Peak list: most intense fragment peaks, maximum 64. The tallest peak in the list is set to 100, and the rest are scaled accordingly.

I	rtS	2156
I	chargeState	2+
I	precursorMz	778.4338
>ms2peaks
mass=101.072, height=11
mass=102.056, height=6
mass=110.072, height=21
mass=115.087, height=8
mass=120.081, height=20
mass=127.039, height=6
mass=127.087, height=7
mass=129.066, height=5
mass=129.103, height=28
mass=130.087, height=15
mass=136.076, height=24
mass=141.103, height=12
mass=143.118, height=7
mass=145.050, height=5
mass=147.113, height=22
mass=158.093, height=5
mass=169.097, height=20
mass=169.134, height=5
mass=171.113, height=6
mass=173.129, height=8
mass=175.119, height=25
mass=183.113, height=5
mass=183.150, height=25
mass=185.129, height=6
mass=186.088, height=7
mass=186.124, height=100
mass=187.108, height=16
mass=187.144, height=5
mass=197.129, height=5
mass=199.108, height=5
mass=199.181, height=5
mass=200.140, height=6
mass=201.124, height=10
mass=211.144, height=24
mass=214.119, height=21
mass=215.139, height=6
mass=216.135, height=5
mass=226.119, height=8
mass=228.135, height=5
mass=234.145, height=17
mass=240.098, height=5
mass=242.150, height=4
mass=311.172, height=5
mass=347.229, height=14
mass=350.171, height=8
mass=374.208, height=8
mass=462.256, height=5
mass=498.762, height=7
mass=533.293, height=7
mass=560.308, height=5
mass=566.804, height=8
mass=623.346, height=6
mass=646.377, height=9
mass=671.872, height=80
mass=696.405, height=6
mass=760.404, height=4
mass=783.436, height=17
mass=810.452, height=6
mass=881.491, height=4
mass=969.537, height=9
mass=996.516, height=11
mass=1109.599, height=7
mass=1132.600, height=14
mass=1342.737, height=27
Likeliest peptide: NVPLYK[Carboxymethyl]HLADLSK
Estimated confidence: 0.75
Could also be: none of these 0.25
Precursor neutral mass: 1554.853 Da
Assigned peaks:
m/z 147.113: y1+
m/z 234.145: y2+
m/z 347.229: y3+
m/z 462.256: y4+
m/z 533.293: y5+
m/z 646.377: y6+
m/z 783.436: y7+
m/z 969.537: y8+
m/z 1132.600: y9+
m/z 566.804: y9++
m/z 623.346: y10++
m/z 1342.737: y11+
m/z 671.872: y11++
m/z 214.119: b2+
m/z 311.172: b3+
m/z 129.103: y1-H2O+
m/z 130.087: y1-NH3+
m/z 216.135: y2-H2O+
m/z 186.124: a2+
m/z 169.134: internal VP-CO
m/z 173.129: internal LS-CO
m/z 183.113: internal LS-H2O
m/z 183.150: internal PL-CO
m/z 185.129: internal LA
m/z 197.129: internal VP
m/z 201.124: internal LS
m/z 211.144: internal PL
m/z 350.171: internal YK[Carboxymethyl]
m/z 374.208: internal PLY
m/z 560.308: internal PLYK[Carboxymethyl]
m/z 810.452: internal PLYK[Carboxymethyl]HL
m/z 110.072: immonium H
m/z 136.076: immonium Y

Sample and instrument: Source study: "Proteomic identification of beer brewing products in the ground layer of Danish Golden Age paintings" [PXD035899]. Recorded for this sample: material: painting ground layer (canvas). The peptides result from digestion with trypsin. Acquisition: HCD on Q Exactive HF.